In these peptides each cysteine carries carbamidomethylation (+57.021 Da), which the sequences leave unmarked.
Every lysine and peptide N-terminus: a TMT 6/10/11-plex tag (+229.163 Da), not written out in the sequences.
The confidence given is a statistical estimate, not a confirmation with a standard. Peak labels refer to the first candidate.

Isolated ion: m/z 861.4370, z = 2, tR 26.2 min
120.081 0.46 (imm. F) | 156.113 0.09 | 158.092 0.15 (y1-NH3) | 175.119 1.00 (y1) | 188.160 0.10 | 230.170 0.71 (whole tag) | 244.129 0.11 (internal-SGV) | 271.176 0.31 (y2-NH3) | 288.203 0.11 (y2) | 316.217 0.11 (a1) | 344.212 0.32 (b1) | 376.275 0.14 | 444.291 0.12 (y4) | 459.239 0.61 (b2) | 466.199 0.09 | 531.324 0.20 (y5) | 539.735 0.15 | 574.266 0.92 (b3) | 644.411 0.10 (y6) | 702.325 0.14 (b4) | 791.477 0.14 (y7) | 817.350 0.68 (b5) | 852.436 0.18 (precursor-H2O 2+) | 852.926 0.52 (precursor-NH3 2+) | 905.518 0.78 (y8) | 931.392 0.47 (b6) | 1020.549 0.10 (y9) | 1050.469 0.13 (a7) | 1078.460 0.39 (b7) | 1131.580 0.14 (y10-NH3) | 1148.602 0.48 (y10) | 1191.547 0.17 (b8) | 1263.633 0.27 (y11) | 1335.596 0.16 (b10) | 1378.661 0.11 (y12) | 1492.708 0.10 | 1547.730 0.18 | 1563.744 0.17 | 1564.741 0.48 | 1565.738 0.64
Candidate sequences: {"NDDQDNFISGVLR": "very high"}
Elemental formula: C70[13C]4H117N20[15N]O26 | Theoretical neutral mass: 1720.8583 Da | Error: +0.7 ppm | Intensity explained: 83% | Measured neutral mass: 1720.859 Da

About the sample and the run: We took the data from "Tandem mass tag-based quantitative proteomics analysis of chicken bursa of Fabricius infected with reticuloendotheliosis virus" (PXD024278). The sample derives from Gallus gallus. Experimental condition: strain: specific-pathogen-free chicken; material: bursa of Fabricius; fraction: 5. Cleaved with trypsin. The mass spectrometer used was Q Exactive Plus, with HCD as the fragmentation method.